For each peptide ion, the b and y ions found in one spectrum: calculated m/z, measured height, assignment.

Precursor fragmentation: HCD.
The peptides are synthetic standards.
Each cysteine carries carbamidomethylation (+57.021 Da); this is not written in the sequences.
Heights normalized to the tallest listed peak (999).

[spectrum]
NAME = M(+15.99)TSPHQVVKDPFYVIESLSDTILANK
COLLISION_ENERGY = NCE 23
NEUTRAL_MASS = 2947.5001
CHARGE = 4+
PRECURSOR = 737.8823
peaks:
(147.113, 107) [y1], (249.090, 43) [b2], (261.156, 232) [y2], (332.193, 308) [y3], (399.184, 29) [b7^2], (431.237, 43) [y8^2], (445.277, 297) [y4], (487.779, 36) [y9^2], (516.250, 87) [b13^3], (531.295, 53) [y10^2]
(549.273, 312) [b14^3], (558.361, 139) [y5], (586.968, 197) [b15^3], (595.817, 51) [y11^2], (629.982, 327) [b16^3], (652.359, 50) [y12^2], (658.992, 194) [b17^3], (659.409, 77) [y6], (692.340, 86) [b12^2], (701.893, 32) [y13^2]
(725.698, 144) [b19^3], (764.040, 23) [b20^3], (773.872, 247) [b13^2], (774.436, 402) [y7], (797.361, 45) [b7], (797.723, 98) [b21^3], (823.406, 905) [b14^2], (839.451, 221) [y22^3], (861.468, 999) [y8], (873.112, 35) [b23^3]
(879.948, 286) [b15^2], (896.429, 104) [b8], (905.485, 61) [y16^2], (944.469, 202) [b16^2], (974.552, 155) [y9], (987.985, 235) [b17^2], (1024.524, 47) [b9], (1044.527, 56) [b18^2], (1061.584, 280) [y10], (1145.557, 35) [b20^2]
(1190.626, 171) [y11], (1196.080, 66) [b21^2], (1303.710, 39) [y12]

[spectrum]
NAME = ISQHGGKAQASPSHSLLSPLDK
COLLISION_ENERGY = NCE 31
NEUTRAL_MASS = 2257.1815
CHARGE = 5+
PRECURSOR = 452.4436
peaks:
(147.113, 833) [y1], (201.123, 363) [b2], (236.642, 194) [y4^2], (262.135, 607) [b5^2], (262.140, 607) [y2], (375.224, 194) [y3], (462.901, 219) [b14^3], (472.277, 999) [y4], (491.911, 500) [b15^3], (505.287, 145) [y9^2]
(529.606, 232) [b16^3], (533.275, 460) [b11^2], (559.309, 792) [y5], (560.309, 261) [y16^3], (567.301, 148) [b17^3], (597.330, 459) [y11^2], (598.323, 545) [y18^3], (640.846, 121) [y12^2], (644.010, 783) [y19^3], (672.393, 593) [y6]
(676.364, 412) [y13^2], (737.363, 141) [b15^2], (785.477, 342) [y7], (793.905, 127) [b16^2], (872.509, 533) [y8]

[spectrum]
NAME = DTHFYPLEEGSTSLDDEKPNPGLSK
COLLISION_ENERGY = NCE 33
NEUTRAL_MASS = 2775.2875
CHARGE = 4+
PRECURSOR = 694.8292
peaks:
(147.113, 132) [y1], (217.082, 14) [b2], (234.145, 322) [y2], (251.155, 7) [y5^2], (308.177, 34) [y6^2], (332.640, 23) [b5^2], (347.229, 55) [y3], (354.141, 328) [b3], (356.703, 28) [y7^2], (381.166, 545) [b6^2]
(404.250, 42) [y4], (420.751, 21) [y8^2], (437.708, 53) [b7^2], (501.209, 569) [b4], (501.303, 460) [y5], (502.230, 224) [b8^2], (542.785, 85) [y10^2], (595.262, 34) [b10^2], (600.299, 249) [y11^2], (615.346, 40) [y6]
(638.778, 17) [b11^2], (656.841, 213) [y12^2], (664.273, 999) [b5], (700.357, 377) [y13^2], (712.399, 539) [y7], (750.881, 191) [y14^2], (759.369, 13) [y21^3], (761.325, 140) [b6], (794.397, 133) [y15^2], (822.907, 289) [y16^2]
(840.494, 88) [y8], (874.409, 260) [b7], (887.429, 136) [y17^2], (951.950, 68) [y18^2], (969.536, 86) [y9], (1003.452, 140) [b8], (1084.563, 78) [y10], (1189.516, 23) [b10], (1199.590, 134) [y11], (1312.674, 41) [y12]
(1399.706, 48) [y13], (1500.754, 9) [y14]

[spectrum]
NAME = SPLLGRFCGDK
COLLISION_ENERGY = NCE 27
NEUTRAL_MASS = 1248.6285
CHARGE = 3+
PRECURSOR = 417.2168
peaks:
(147.113, 80) [y1], (185.092, 147) [b2], (262.140, 14) [y2], (298.176, 75) [b3], (319.161, 19) [y3], (391.684, 3) [y6^2], (411.260, 9) [b4], (420.195, 301) [y7^2], (476.737, 854) [y8^2], (479.192, 8) [y4]
(533.279, 999) [y9^2], (552.269, 6) [b10^2], (581.805, 200) [y10^2], (626.260, 17) [y5], (782.361, 4) [y6], (839.383, 60) [y7], (952.467, 39) [y8], (1065.551, 6) [y9]

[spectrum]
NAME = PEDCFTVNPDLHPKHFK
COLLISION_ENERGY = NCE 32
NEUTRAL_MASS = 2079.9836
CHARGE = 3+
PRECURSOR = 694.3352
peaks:
(147.113, 166) [y1], (227.103, 514) [b2], (294.181, 284) [y2], (342.130, 494) [b3], (397.227, 154) [y6^2], (431.240, 255) [y3], (453.769, 245) [y7^2], (502.160, 225) [b4], (511.283, 69) [y8^2], (559.335, 67) [y4]
(559.809, 357) [y9^2], (616.830, 238) [y10^2], (649.229, 172) [b5], (656.388, 999) [y5], (666.365, 121) [y11^2], (713.309, 47) [b12^2], (716.888, 223) [y12^2], (750.276, 160) [b6], (790.423, 228) [y13^2], (793.447, 181) [y6]
(825.883, 43) [b14^2], (849.345, 122) [b7], (870.438, 154) [y14^2], (906.531, 169) [y7], (927.951, 375) [y15^2], (963.388, 133) [b8], (967.946, 27) [b16^2], (992.473, 183) [y16^2], (1021.558, 93) [y8], (1118.611, 487) [y9]
(1175.467, 102) [b10], (1232.653, 235) [y10], (1432.770, 21) [y12]

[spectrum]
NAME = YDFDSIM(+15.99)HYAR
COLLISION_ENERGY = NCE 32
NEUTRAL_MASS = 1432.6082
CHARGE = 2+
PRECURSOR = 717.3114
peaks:
(175.119, 448) [y1], (246.156, 325) [y2], (279.098, 725) [b2], (347.160, 104) [y5^2], (409.219, 379) [y3], (447.219, 289) [y7^2], (504.732, 110) [y8^2], (541.193, 104) [b4], (546.278, 999) [y4], (578.266, 460) [y9^2]
(628.225, 134) [b5], (635.780, 161) [y10^2], (693.314, 553) [y5], (806.398, 136) [y6], (893.430, 308) [y7], (1008.457, 393) [y8], (1155.525, 279) [y9], (1270.552, 134) [y10]

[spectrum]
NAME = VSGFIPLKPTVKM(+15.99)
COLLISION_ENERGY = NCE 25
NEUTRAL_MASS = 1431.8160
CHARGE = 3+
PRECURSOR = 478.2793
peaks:
(166.053, 59) [y1], (187.108, 206) [b2], (244.129, 9) [b3], (294.148, 44) [y2], (296.162, 24) [y5^2], (360.210, 11) [y6^2], (391.198, 19) [b4], (393.217, 7) [y3], (416.752, 3) [y7^2], (465.278, 438) [y8^2]
(494.264, 4) [y4], (504.282, 15) [b5], (521.820, 109) [y9^2], (591.317, 100) [y5], (595.354, 31) [y10^2], (601.334, 6) [b6], (623.865, 582) [y11^2], (667.381, 999) [y12^2], (714.419, 4) [b7], (719.412, 19) [y6]
(832.496, 10) [y7], (929.549, 240) [y8], (1040.614, 13) [b10], (1042.633, 6) [y9]

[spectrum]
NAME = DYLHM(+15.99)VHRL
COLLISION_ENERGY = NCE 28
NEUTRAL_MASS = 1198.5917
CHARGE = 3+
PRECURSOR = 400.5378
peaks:
(132.102, 16) [y1], (213.135, 24) [y3^2], (262.669, 10) [y4^2], (279.098, 127) [b2], (288.203, 77) [y2], (336.187, 48) [y5^2], (338.642, 3) [b5^2], (404.716, 999) [y6^2], (425.262, 205) [y3], (461.258, 591) [y7^2]
(524.330, 244) [y4], (529.241, 11) [b4], (542.790, 67) [y8^2], (671.366, 269) [y5], (676.276, 5) [b5], (808.425, 23) [y6]

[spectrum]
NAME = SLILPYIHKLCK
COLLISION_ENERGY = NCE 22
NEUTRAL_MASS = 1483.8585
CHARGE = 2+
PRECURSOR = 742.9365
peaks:
(147.113, 41) [y1], (201.123, 204) [b2], (307.143, 43) [y2], (314.207, 777) [b3], (420.228, 56) [y3], (427.292, 196) [b4], (529.794, 395) [y8^2], (548.323, 80) [y4], (586.336, 344) [y9^2], (642.878, 203) [y10^2]
(669.884, 79) [b11^2], (685.381, 67) [y5], (961.529, 47) [y7], (1058.582, 999) [y8], (1171.666, 114) [y9], (1178.730, 42) [b10], (1284.750, 44) [y10]

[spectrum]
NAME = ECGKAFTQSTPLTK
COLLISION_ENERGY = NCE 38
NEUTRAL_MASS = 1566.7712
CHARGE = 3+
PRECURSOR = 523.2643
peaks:
(147.113, 183) [y1], (229.652, 85) [y4^2], (248.160, 559) [y2], (280.176, 12) [y5^2], (290.081, 42) [b2], (361.245, 104) [y3], (438.245, 9) [y8^2], (458.297, 999) [y4], (546.234, 30) [b5], (555.748, 8) [b10^2]
(559.345, 146) [y5], (639.856, 21) [y12^2], (646.377, 366) [y6], (693.302, 21) [b6], (711.340, 10) [b13^2], (719.872, 10) [y13^2], (774.436, 81) [y7], (794.350, 12) [b7], (875.483, 80) [y8], (1022.552, 26) [y9]
(1093.589, 40) [y10]

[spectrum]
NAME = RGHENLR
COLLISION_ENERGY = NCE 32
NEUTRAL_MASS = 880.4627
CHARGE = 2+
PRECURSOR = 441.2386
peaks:
(175.119, 999) [y1], (288.203, 98) [y2], (297.641, 184) [b5^2], (334.677, 116) [y5^2], (351.189, 120) [b3], (363.188, 91) [y6^2], (402.246, 154) [y3], (480.231, 151) [b4], (531.289, 62) [y4], (594.274, 272) [b5]
(668.347, 142) [y5], (707.358, 290) [b6], (725.369, 398) [y6]

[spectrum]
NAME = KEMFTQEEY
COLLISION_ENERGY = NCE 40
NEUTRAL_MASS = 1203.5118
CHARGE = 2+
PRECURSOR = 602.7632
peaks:
(182.081, 999) [y1], (258.145, 147) [b2], (311.124, 16) [y2], (319.154, 17) [b5^2], (389.185, 183) [b3], (440.166, 6) [y3], (536.254, 152) [b4], (637.301, 79) [b5], (765.360, 69) [b6], (894.403, 44) [b7]
(1023.445, 8) [b8]